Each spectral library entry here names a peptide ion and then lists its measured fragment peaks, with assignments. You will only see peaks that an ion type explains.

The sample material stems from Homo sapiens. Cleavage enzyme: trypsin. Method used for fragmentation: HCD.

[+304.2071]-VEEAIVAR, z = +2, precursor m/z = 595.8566
158.092 18 y1-NH3
175.118 100 y1
229.129 20 y2-NH3
246.155 14 y2
284.196 5 int(AIV)
305.213 18 tag ion
312.118 8 int(EEA-H2O)
328.197 12 y3-NH3
330.129 21 int(EEA)
345.224 13 y3
376.287 10 a1
404.281 18 b1
443.211 5 int(EEAI)
458.307 8 y4
529.343 47 y5
533.323 19 b2
634.371 7 a3
658.385 29 y6
662.365 51 b3
705.408 6 a4
733.402 80 b4
787.427 23 y7
846.485 54 b5
945.553 16 b6
Estimated confidence: very high

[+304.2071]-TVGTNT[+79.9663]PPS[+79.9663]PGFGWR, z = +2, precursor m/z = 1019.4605
120.081 47 imm F
159.092 15 imm W
175.119 40 y1
305.214 47 tag ion
406.261 30 b1
418.219 11 y3
505.329 17 b2
719.360 76 y6
777.441 16 b5
788.381 15 y7-H3PO4
860.477 100 b6-H3PO4
982.486 57 y9-H3PO4
1080.461 20 y9
1081.462 23 y9 isotope
Estimated confidence: very high

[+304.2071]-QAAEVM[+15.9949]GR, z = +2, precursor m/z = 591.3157
158.092 8 y1-NH3
175.118 16 y1
215.113 3 y2-NH3
232.140 6 y2
305.213 3 tag ion
315.177 2 y3-CH4SO
414.245 6 y4-CH4SO
433.271 8 b1
504.308 7 b2
559.316 100 p-CH4SO 2+
575.345 6 b3
676.392 3 a4
685.360 4 y7-CH4SO
704.387 14 b4
775.461 13 a5
803.457 5 b5
Estimated confidence: very high